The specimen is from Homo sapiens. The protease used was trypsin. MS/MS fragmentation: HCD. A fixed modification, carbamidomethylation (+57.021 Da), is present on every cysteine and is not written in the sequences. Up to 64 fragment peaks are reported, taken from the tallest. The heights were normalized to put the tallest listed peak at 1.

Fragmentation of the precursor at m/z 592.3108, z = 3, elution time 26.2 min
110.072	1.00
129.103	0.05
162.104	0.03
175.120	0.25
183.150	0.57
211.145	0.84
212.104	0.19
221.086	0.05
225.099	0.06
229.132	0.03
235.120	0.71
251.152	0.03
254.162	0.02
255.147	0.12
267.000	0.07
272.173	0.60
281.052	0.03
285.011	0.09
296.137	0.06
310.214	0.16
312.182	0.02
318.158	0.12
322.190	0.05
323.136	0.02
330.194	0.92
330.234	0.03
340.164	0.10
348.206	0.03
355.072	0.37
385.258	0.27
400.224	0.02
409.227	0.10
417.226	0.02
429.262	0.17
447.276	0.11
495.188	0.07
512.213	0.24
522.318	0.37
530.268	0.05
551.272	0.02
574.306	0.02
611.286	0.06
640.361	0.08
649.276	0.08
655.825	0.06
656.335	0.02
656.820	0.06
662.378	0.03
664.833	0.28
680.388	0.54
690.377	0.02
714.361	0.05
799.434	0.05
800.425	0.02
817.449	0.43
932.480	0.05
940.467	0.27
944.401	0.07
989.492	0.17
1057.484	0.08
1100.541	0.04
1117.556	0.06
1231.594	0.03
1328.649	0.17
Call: HPLVPNQGDHSAHLPR
Estimated confidence: very high
Modifications: none; Elemental formula: C77H119N27O22; Precursor error: +4.7 ppm; From protein: Angiomotin (AMOT, Q4VCS5); Protein's organism: Homo sapiens
Peak annotations: {"110.072": "imm(H)", "175.120": "y1", "183.150": "int. PL-28", "211.145": "int. PL", "212.104": "int. PN", "225.099": "int. HS", "235.120": "b2", "251.152": "int. HL", "254.162": "y2-18", "255.147": "y2-17", "272.173": "y2", "296.137": "int. HSA", "310.214": "int. PLV", "322.190": "int. AHL", "330.194": "b3-18", "340.164": "int. PNQ", "348.206": "b3", "385.258": "y3", "400.224": "y7-18(2+)", "409.227": "y7(2+)", "429.262": "b4-18", "447.276": "b4", "512.213": "int. PNQGD", "522.318": "y4", "640.361": "b6-18", "649.276": "int. PNQGDH", "655.825": "y12-18(2+)", "662.378": "y6-18", "664.833": "y12(2+)", "680.388": "y6", "714.361": "y13(2+)", "799.434": "y7-18", "800.425": "y7-17", "817.449": "y7", "932.480": "y8", "940.467": "b9-18", "989.492": "y9", "1100.541": "y10-17", "1117.556": "y10", "1231.594": "y11", "1328.649": "y12"}